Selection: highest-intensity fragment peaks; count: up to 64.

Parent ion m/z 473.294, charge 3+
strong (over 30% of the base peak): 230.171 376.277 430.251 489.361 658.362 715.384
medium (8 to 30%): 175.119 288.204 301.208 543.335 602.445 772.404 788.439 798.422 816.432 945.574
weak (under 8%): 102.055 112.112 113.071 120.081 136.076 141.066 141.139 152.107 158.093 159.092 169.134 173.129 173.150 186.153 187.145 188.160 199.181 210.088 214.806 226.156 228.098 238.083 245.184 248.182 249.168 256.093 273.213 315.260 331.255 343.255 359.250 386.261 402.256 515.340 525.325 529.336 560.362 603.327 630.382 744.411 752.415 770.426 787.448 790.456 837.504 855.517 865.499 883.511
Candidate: [TMT6plex]-AELDGTILK[TMT6plex], 99%
Monoisotopic mass: 1416.8594 Da
Bonds covered: 8 of 8
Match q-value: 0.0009
Taxon: Homo sapiens
Precursor neutral mass: 1416.860 Da
Residues whose order the peaks leave open: none
Annotated peaks: [(102.06, "immonium E"), (230.17, "cleaved tag"), (245.18, "y2++"), (273.21, "a1"), (301.21, "b1"), (359.25, "y1-NH3"), (376.28, "y1"), (402.26, "a2"), (430.25, "b2"), (489.36, "y2"), (515.34, "a3"), (525.33, "b3-H2O"), (543.34, "b3"), (602.45, "y3"), (658.36, "b4"), (715.38, "b5"), (788.44, "a6"), (798.42, "b6-H2O"), (816.43, "b6")]

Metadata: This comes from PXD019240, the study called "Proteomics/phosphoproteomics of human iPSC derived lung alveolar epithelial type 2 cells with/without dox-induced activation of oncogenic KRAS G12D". Sampled organism(s): Homo sapiens. Recorded for this sample: strain: iPSC line with NKX2-1 GFP and SFTPC tdTomato reporters; material: iPSC-derived alveolar epithelial type 2 cells; genotype: doxycycline-inducible KRAS G12D in AAVS1; extract: whole proteome; tmt mix: doxycycline vs vehicle. The digest was prepared with trypsin. Data were collected on Q Exactive HF-X. The software merged each recognised isotope cluster into one peak at charge 1.